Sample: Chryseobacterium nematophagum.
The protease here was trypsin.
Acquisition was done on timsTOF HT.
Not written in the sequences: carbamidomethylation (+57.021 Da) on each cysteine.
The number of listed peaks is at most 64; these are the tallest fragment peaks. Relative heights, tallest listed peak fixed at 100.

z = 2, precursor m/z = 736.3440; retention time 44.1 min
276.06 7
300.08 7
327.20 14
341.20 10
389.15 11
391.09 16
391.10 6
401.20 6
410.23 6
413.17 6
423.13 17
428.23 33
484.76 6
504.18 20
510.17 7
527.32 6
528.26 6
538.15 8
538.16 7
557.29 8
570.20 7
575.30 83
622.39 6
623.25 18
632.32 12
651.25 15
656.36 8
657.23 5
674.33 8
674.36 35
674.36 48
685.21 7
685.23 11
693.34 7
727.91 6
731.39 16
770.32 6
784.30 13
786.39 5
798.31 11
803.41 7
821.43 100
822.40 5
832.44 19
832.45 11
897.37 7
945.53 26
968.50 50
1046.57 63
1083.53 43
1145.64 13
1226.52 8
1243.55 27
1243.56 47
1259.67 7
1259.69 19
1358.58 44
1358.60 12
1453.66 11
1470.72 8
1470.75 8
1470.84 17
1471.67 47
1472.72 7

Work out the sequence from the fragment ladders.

From precursor m/z 736.3440 and charge 2+, the neutral mass comes to 1470.673 Da.

The y ions, taken from the C-terminus, build up from water plus a proton (19.018):
y ion 341.20: +322.18 = an open gap
y ion 428.23: +87.03 = S
y ion 575.30: +147.07 = F
y ion 674.36: +99.06 = V
y ion 821.43: +147.07 = F
y ion 968.50: +147.07 = F
y ion 1083.53: +115.03 = D
y ion 1243.55: +160.02 = C(+57.02)
y ion 1358.58: +115.03 = D
From the final y ion to the whole peptide (MH+): 113.10 = L/I

b series | from N-terminus | start H+ (1.007):
b ion 389.15: +388.14 = an open gap
b ion 504.18: +115.03 = D
b ion 651.25: +147.07 = F
b ion 798.31: +147.06 = F
b ion 897.37: +99.06 = V

Combined: LDCDFFVFS<322.18>. These steps give only the mass of each gap. I and L are not distinguished.

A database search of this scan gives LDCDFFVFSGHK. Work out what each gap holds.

Gap 322.18 -> GHK (322.175)
Calculated mass 1470.660 Da; observed 1470.673 Da.

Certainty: firm, 99%
Peak identities:
276.06  internal DC
341.20  y(3)
389.15  b(3)
391.09  internal DCD
423.13  internal CDF
428.23  y(4)
484.76  y(8)^2
504.18  b(4)
538.16  internal DCDF
557.29  y(5)-18
570.20  internal CDFF
575.30  y(5)
623.25  a(5)
651.25  b(5)
656.36  y(6)-18
674.36  y(6)
770.32  a(6)
798.31  b(6)
803.41  y(7)-18
821.43  y(7)
897.37  b(7)
968.50  y(8)
1083.53  y(9)
1226.52  y(10)-17
1243.55  y(10)
1358.58  y(11)
1471.67  precursor
Probably mixed in: IVNVTLTVDEQLK, charge 2, m/z 736.42; its peaks: b(3) 327.20, b(5) 527.32, y(5) 632.32, y(6) 731.39, y(7) 832.44, y(8) 945.53, y(9) 1046.57, y(10) 1145.64, y(11) 1259.69